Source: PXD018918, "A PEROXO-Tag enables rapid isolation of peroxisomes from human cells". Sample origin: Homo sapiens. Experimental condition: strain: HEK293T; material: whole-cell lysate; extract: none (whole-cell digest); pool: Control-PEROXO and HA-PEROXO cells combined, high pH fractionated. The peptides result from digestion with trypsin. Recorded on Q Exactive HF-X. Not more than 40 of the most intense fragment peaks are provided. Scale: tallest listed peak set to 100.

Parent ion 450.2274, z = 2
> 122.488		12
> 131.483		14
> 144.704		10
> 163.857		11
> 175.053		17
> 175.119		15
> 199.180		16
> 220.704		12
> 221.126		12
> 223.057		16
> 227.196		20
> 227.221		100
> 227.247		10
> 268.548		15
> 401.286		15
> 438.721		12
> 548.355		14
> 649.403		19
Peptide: TC(mmts)TFILR
ID confidence: 0.99
Modified residues: methylthio (MMTS) blocking on C2
Molecular formula: C39H66N10O10S2
Theoretical neutral mass: 898.4405 Da
Matched intensity: 23%
Cleavages seen: 4 of 6
Protein: T-complex protein 1 subunit eta (CCT7, Q99832)
Species: Homo sapiens
Neutral mass: 898.440 Da
Order taken from the database: T1-C2
Explained peaks: y1+ at 175.12, a2+ at 223.06, y3+ at 401.29, y4+ at 548.36, y5+ at 649.40